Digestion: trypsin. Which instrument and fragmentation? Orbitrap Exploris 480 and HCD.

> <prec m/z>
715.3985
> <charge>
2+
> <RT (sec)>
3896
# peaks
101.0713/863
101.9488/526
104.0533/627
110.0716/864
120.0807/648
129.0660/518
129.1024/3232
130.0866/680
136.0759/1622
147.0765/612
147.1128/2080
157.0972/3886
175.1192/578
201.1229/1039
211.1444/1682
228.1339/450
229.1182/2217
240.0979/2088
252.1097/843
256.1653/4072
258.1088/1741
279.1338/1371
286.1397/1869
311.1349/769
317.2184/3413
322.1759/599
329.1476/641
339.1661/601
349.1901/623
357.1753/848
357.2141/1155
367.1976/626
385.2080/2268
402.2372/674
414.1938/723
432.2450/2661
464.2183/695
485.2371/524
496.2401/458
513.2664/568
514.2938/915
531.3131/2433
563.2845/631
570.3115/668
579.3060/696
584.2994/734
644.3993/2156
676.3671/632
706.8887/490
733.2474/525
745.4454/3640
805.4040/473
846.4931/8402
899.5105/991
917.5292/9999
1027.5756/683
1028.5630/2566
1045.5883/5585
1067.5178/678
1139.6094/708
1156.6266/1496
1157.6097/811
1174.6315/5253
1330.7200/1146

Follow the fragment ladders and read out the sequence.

The precursor m/z of 715.3985 at charge 2+ translates to a neutral mass of 1428.782 Da.

y ladder (C-terminus first), start = water + proton (19.018):
y1 147.1128: +128.0950 = K
y3 317.2184: +170.1056 = maybe A + V, or G + L/I; order not shown
y4 432.2450: +115.0266 = D
y5 531.3131: +99.0681 = V
y6 644.3993: +113.0862 = L/I
y7 745.4454: +101.0461 = T
y8 846.4931: +101.0477 = T
y9 917.5292: +71.0361 = A
y10 1045.5883: +128.0591 = Q
y11 1174.6315: +129.0432 = E
y ion 1330.7200: +156.0885 = maybe R, or G + V; order not shown
Intact peptide (MH+) less the final y ion: 99.07 = V

We read the b series from the N-terminus, starting from a proton (1.007):
b ion 157.0972: +156.0899 = maybe R, or G + V; order not shown
b ion 256.1653: +99.0681 = V
b ion 385.2080: +129.0427 = E
b ion 513.2664: +128.0584 = Q
b ion 584.2994: +71.0330 = A

Between the cleavages of b 157.0972 and y 1330.7200, by the precursor mass: 57.02 = G

So far the sequence reads VGVEQATTLVD<170.1056>K, with masses in place of the unread parts. Any L could be I.

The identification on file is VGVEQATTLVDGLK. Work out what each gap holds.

The gap of 170.1056 is GL, calculated 170.106.
Its calculated mass is 1428.782 Da, and the precursor gives 1428.782.

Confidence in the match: confident, 99%
Fragment matches:
ion	m/z
imm Q	101.0713
a2	129.1024
y1-NH3	130.0866
y1	147.1128
b2	157.0972
VE-CO internal	201.1229
VE internal	229.1182
EQ-H2O internal	240.0979
b3	256.1653
EQ internal	258.1088
GVE internal	286.1397
EQA-H2O internal	311.1349
y3	317.2184
EQA internal	329.1476
VEQ-H2O internal	339.1661
VEQ internal	357.1753
a4	357.2141
b4-H2O	367.1976
b4	385.2080
y4	432.2450
b5-NH3	496.2401
b5	513.2664
y5	531.3131
y11-NH3(2+)	579.3060
b6	584.2994
y6	644.3993
precursor-NH3(2+)	706.8887
y7	745.4454
y8	846.4931
y9	917.5292
y10-H2O	1027.5756
y10-NH3	1028.5630
y10	1045.5883
y11-H2O	1156.6266
y11-NH3	1157.6097
y11	1174.6315
y13	1330.7200